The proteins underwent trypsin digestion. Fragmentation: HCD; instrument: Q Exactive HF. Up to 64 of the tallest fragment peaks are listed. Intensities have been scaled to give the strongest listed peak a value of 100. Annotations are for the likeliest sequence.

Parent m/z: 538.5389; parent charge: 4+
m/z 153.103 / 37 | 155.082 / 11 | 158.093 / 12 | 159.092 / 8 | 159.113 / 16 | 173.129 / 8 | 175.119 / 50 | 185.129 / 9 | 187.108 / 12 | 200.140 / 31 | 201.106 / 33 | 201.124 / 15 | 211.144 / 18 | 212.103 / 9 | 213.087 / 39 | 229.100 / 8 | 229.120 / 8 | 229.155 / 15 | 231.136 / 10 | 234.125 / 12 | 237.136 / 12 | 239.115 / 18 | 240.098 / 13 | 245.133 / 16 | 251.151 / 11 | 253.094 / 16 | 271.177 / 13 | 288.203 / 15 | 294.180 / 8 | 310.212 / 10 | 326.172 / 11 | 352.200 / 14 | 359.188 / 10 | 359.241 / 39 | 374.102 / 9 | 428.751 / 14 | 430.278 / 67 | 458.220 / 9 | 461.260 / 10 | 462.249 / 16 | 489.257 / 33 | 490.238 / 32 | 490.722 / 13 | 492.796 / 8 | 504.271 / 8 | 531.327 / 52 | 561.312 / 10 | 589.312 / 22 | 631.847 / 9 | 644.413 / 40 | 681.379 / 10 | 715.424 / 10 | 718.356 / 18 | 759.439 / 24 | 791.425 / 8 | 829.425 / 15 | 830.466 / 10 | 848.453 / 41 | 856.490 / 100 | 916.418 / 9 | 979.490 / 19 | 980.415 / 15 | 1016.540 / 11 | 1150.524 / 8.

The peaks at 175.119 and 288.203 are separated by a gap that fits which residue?
Measured gap 113.084 versus residue mass 113.084: a match to leucine or isoleucine (L/I).

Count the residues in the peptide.
19 residues in total.

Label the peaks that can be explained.
y1+ 175.119
y2+ 288.203
y3+ 359.241
y4+ 430.278
y5+ 531.327
y6+ 644.413
y7+ 759.439
y8+ 856.490
y8++ 428.751
y9++ 492.796
y1-NH3+ 158.093
y2-NH3+ 271.177
b2-H2O+ 239.115
b2-NH3+ 240.098
b3-H2O+ 352.200
b4-H2O+ 489.257
b4-NH3+ 490.238
b4-H2O++ 245.133
b5-NH3+ 589.312
b6-NH3+ 718.356
b6-H2O++ 359.188
b8-NH3+ 980.415
b10-NH3+ 1150.524
int(AL) 185.129
int(AK) 200.140
int(VE-CO) 201.124
int(PD) 213.087
int(VE) 229.120
int(HV) 237.136
int(IH) 251.151
int(PDL) 326.172

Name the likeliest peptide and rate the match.
QQIHVEM(ox)DVAKPDLTAALR
Probability: 99%